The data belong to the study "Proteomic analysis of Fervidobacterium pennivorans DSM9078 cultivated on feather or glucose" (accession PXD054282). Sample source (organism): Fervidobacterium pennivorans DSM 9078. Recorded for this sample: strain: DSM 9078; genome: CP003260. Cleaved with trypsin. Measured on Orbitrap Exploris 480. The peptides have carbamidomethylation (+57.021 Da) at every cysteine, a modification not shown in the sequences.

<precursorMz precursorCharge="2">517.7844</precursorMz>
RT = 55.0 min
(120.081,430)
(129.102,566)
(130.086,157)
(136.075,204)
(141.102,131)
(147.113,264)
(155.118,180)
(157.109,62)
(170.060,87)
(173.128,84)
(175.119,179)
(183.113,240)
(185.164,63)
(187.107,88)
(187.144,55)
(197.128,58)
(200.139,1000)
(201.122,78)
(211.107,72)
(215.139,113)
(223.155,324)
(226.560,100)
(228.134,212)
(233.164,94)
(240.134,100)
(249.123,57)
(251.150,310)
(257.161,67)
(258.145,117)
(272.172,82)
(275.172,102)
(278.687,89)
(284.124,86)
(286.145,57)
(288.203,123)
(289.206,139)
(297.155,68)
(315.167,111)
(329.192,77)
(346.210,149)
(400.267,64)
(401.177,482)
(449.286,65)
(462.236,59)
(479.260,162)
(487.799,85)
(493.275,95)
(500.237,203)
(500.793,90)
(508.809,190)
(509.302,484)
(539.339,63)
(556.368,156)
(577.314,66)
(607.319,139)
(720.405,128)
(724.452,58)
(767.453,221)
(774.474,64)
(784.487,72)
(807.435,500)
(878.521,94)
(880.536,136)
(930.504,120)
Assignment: NLSLNFAQK (confident)
Error: -1.3 ppm | Bonds covered: 7 of 8 | Source protein: 6-phosphogluconate dehydrogenase, decarboxylating (Ferpe_0141, H9U9V3) | Residues: 18-26 | Residues whose order the peaks leave open: N1-L2
Marked peaks: {"120.081": "immonium F", "129.102": "y1-H2O", "130.086": "y1-NH3", "147.113": "y1", "200.139": "a2", "211.107": "b2-NH3", "228.134": "b2", "257.161": "y2-H2O", "258.145": "y2-NH3", "275.172": "y2", "297.155": "b3-H2O", "315.167": "b3", "346.210": "y3", "462.236": "internal-SLNF", "493.275": "y4", "607.319": "y5", "720.405": "y6", "807.435": "y7"}